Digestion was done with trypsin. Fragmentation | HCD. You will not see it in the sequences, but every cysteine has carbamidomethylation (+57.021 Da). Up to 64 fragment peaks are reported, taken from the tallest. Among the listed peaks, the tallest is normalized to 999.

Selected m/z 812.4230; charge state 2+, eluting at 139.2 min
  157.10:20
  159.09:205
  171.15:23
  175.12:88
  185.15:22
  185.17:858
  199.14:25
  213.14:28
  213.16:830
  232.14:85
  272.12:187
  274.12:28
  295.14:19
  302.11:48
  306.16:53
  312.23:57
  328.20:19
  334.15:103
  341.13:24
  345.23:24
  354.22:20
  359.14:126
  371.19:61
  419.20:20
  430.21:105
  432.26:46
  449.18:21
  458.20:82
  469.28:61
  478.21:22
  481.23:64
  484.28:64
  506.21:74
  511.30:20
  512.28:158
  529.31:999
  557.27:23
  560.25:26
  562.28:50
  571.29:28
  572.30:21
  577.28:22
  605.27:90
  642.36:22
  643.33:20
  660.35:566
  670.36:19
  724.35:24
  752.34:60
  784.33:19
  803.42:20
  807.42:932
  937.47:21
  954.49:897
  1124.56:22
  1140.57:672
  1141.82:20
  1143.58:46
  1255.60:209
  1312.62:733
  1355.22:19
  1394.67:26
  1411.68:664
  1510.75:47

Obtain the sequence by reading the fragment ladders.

Precursor m/z 812.4230, charge 2+, neutral mass 1622.831 Da.

y ladder from the C-terminus, baseline water + proton = 19.018:
y1 175.12: +156.10 = R
y2 232.14: +57.02 = G
y3 345.23: +113.09 = L/I
y4 432.26: +87.03 = S
y5 529.31: +97.05 = P
y6 660.35: +131.04 = M
y7 807.42: +147.07 = F
y8 954.49: +147.07 = F
y9 1140.57: +186.08 = W
y10 1255.60: +115.03 = D
y11 1312.62: +57.02 = G
y12 1411.68: +99.06 = V
y13 1510.75: +99.07 = V
Last y -> MH+ (whole peptide): 113.09 = L/I

For the b series, read from the N-terminus and start from a proton (1.007):
b2 213.16: +212.15 = possibly L/I + V
b3 312.23: +99.07 = V
b5 484.28: +172.05 = possibly D + G
b6 670.36: +186.08 = W

The matched peptide reads IVVGDWFFMPSLGR and has a calculated mass of 1622.828 Da. Caveat: nothing in these steps tells L from I.

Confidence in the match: 99%
Ion assignments: 157.10 = internal VG | 159.09 = immonium W | 171.15 = internal VV-CO | 175.12 = y1 | 185.17 = a2 | 199.14 = internal VV | 213.16 = b2 | 232.14 = y2 | 272.12 = internal VGD | 274.12 = internal DW-CO | 295.14 = internal FF | 302.11 = internal DW | 306.16 = internal WF-CO | 312.23 = b3 | 328.20 = y3-NH3 | 334.15 = internal WF | 345.23 = y3 | 359.14 = internal GDW | 371.19 = internal VVGD | 432.26 = y4 | 449.18 = internal DWF | 458.20 = internal VGDW | 481.23 = internal WFF | 484.28 = b5 | 506.21 = internal GDWF | 511.30 = y5-H2O | 512.28 = y5-NH3 | 529.31 = y5 | 562.28 = y9-NH3 2+ | 643.33 = y6-NH3 | 660.35 = y6 | 670.36 = b6 | 803.42 = precursor-H2O 2+ | 807.42 = y7 | 937.47 = y8-NH3 | 954.49 = y8 | 1140.57 = y9 | 1255.60 = y10 | 1312.62 = y11 | 1394.67 = y12-NH3 | 1411.68 = y12 | 1510.75 = y13